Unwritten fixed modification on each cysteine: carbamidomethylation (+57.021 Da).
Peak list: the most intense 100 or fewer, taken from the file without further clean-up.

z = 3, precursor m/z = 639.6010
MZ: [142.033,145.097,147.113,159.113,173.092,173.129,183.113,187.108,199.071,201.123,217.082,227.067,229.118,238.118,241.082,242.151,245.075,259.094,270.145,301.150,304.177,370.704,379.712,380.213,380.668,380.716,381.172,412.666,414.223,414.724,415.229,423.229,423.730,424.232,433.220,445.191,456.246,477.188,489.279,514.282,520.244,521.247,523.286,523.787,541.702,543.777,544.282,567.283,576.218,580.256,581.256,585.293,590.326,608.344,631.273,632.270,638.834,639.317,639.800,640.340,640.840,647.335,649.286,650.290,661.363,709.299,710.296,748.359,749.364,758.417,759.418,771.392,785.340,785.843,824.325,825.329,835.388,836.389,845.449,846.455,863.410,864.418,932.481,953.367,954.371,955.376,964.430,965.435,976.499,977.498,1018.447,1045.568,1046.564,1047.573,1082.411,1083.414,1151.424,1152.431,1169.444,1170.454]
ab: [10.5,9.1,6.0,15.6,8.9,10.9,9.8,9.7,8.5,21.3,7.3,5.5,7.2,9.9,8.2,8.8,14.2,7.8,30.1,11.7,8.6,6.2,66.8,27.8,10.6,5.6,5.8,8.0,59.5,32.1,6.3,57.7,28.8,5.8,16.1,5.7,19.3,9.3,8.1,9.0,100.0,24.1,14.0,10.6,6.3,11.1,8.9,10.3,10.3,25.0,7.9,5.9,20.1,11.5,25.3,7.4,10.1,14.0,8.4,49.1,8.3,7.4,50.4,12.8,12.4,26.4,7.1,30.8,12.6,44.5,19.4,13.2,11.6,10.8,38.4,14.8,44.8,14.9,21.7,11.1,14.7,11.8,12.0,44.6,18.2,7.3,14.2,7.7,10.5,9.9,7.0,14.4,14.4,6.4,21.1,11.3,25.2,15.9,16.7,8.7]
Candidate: RFEM[Oxidation]EDEESVEPM[Oxidation]EK (0.99)
PTMs: oxidation on M4 and oxidation on M13
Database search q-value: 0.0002
Order not shown by the fragments: R1-F2, P12-E14
Fragment matches: 520.244 y4; 649.286 y5; 835.388 y7; 953.367 b7; 824.325 b6; 748.359 y6; 709.299 b5; 631.273 y5-18; 1151.424 b9-18; 580.256 b4; 521.247 y4 isotope; 201.123 internal-VE-28; 1082.411 b8; 456.246 y4-64; 954.371 b7 isotope; 1169.444 b9; 433.220 b3; 1152.431 b9-18 isotope; 159.113 internal-SV-28; 836.389 y7 isotope; 825.329 b6 isotope; 245.075 internal-ED; 964.430 y8; 771.392 y7-64; 650.290 y5 isotope; 749.364 y6 isotope; 1083.414 b8 isotope; 576.218 b9-18^2+; 187.108 internal-SV; 477.188 b7^2+; 1170.454 b9 isotope; 304.177 b2; 199.071 internal-ES-18; 241.082 internal-EE-18; 412.666 b6^2+; 581.256 b4 isotope; 259.094 internal-EE; 965.435 y8 isotope; 632.270 y5-18 isotope; 217.082 internal-ES; 955.376 b7 2nd isotope; 229.118 internal-VE; 710.296 b5 isotope; 147.113 y1; 585.293 y5-64; 445.191 internal-EESV; 227.067 internal-ED-18

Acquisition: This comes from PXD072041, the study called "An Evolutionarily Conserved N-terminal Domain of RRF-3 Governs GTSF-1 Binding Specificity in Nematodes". Species in the dataset: Caenorhabditis briggsae and Pristionchus pacificus. The study tests whether the nematode GTSF-1 binds the RNA-dependent RNA polymerase RRF-3, rather than PIWI, across nematode species, and maps the binding domain. Immunoprecipitation with mass spectrometry of GTSF-1 from gravid adult lysates of C. briggsae and P. pacificus was compared with rabbit IgG control pull-downs or gtsf-1 deletion animals, with 4 biological replicates. Conditions of this sample: material: whole animals (gravid adults); genotype: wild type; treatment: IgG control (rabbit IgG); time: adult; extract: immunoprecipitation. Protein cleavage by trypsin. The instrument in this experiment was Q Exactive Plus; ions were fragmented by HCD.